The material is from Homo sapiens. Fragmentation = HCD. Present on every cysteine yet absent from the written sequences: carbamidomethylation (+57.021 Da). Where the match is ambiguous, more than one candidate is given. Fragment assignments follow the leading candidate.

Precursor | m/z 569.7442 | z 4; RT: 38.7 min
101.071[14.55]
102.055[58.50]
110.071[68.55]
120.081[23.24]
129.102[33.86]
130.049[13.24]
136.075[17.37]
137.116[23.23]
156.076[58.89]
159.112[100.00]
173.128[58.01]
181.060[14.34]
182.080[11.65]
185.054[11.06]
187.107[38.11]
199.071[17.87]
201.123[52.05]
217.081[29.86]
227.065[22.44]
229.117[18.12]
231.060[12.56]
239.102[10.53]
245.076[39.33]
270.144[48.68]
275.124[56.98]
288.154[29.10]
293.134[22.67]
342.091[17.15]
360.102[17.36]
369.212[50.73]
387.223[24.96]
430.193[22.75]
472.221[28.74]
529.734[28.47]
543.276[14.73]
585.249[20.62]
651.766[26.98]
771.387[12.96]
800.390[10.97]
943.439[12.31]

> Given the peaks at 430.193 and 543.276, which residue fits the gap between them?
Delta = 113.083; match: leucine or isoleucine (L/I) (residue mass 113.084).

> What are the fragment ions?
y1 +H (156.076), y2 +H (293.134), y3 +H (430.193), y4 +L (543.276), y6 +DL (771.387), y8 +GD (943.439), y8++ (472.221), y9++ +D (529.734), y11++ +DE (651.766), b2 +SV (187.107), b3 +T (288.154), b4 +V (387.223), y2-H2O (275.124), y10-H2O++ (585.249), b3-H2O (270.144), b4-H2O (369.212), a2 (159.112), VT-CO internal (173.128), VT internal (201.123), ED-CO internal (217.081), ED-H2O internal (227.065), VE internal (229.117), DD internal (231.060), ED internal (245.076), EDD-H2O internal (342.091), EDD internal (360.102), Imm-E (102.055), Imm-H (110.071)

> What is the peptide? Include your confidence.
SVTVVEDDEDEDGDDLLHHH (confident, 99%)

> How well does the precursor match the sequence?
Expected m/z 569.7451; deviation -1.6 ppm.

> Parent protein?
Prelamin-A/C (LMNA, P02545), residues 546 to 565.

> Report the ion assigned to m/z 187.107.
m/z 187.107 corresponds to b2, i.e. the first 2 residues (SV), charge 1+.